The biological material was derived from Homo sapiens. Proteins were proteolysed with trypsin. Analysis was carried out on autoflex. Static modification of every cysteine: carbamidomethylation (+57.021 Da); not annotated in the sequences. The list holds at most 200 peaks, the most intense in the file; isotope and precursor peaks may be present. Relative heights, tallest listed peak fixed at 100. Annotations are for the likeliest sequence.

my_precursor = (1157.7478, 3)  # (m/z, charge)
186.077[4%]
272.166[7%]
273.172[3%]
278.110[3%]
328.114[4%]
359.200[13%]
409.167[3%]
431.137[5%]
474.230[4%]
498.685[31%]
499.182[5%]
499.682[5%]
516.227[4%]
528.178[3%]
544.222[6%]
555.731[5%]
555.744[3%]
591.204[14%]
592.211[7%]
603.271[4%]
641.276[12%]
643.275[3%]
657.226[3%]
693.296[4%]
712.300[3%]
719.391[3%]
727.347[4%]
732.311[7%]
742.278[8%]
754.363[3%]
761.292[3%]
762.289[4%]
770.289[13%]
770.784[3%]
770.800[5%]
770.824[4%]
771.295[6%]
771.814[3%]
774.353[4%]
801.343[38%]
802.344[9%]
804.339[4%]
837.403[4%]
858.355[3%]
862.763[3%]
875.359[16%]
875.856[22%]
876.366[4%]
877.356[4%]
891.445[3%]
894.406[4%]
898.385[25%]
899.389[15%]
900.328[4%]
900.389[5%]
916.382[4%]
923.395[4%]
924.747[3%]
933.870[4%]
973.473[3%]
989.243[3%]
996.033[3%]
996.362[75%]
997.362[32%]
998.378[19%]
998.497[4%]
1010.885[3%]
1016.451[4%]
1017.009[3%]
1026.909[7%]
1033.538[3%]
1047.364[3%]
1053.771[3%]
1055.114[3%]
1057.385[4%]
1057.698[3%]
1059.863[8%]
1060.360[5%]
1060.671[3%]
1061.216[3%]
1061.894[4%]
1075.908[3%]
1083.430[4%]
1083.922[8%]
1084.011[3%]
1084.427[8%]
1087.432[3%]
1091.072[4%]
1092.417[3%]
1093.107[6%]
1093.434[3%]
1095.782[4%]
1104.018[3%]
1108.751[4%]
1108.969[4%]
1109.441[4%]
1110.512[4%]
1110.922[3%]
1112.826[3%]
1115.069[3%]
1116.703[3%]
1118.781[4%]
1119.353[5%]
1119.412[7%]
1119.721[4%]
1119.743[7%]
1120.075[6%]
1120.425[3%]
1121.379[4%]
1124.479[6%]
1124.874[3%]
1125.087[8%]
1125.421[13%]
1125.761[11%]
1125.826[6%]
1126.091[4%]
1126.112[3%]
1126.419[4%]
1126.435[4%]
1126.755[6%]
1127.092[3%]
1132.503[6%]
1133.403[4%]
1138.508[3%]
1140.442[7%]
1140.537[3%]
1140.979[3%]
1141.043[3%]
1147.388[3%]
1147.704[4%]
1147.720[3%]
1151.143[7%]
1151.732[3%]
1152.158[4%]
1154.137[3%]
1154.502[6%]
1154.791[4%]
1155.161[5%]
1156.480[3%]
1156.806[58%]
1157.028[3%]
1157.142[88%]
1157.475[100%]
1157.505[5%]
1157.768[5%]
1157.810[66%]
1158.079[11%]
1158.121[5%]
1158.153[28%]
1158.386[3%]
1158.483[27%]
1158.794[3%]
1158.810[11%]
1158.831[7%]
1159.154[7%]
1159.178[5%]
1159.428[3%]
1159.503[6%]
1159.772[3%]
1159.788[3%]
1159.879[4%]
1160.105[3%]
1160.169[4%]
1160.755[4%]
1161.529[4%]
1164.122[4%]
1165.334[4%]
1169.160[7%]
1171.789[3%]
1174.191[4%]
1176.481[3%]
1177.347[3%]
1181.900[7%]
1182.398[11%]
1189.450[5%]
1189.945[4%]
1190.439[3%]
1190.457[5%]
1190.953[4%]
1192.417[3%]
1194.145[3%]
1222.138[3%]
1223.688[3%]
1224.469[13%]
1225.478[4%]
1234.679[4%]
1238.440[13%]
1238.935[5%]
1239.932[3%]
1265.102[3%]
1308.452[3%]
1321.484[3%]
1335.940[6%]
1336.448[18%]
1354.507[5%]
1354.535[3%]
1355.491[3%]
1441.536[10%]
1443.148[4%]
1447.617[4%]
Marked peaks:
ion	m/z
y8	996.362
b7	801.343
y8 M+1	997.362
y8^2+	498.685
y8-98	898.385
y15^2+ M+1	875.856
y24^2+ M+1	1336.448
y15^2+	875.359
y8-98 M+1	899.389
b5	591.204
y3	359.200
parent-98^3+ M+1	1125.421
y13^2+	770.289
y10	1224.469
int PLGEED	641.276
parent-98^3+ M+2	1125.761
b7 M+1	802.344
y19^2+ M+2	1084.427
parent-98^3+	1125.087
y19^2+ M+1	1083.922
b5 M+1	592.211
y6	732.311
y2	272.166
y24^2+	1335.940
y8^2+ M+1	499.182
y8-98 M+2	900.389
y8^2+ M+2	499.682
int GEED	431.137
parent-98^3+ M+3	1126.091
y4	474.230
y9	1109.441
y10 M+1	1225.478
y5	603.271
b11-18	1121.379
y15^2+ M+2	876.366
y19^2+	1083.430
int DDP	328.114
parent-18^3+	1151.732
y13^2+ M+1	770.784
y13-18^2+	761.292
b8	858.355
y9-17	1092.417
Assignment: MQEDSPLGGGS[+79.9663]S[+79.9663]GEDDPLGEEDLPS[+79.9663]EEDSPR, likely, 65% or MQEDS[+79.9663]PLGGGS[+79.9663]SGEDDPLGEEDLPS[+79.9663]EEDSPR, long shot, 10% or MQEDS[+79.9663]PLGGGSS[+79.9663]GEDDPLGEEDLPS[+79.9663]EEDSPR, long shot, 5% or anything else, long shot, 20%
Same sequence; the site is what is uncertain.
Observed mass: 3470.222 Da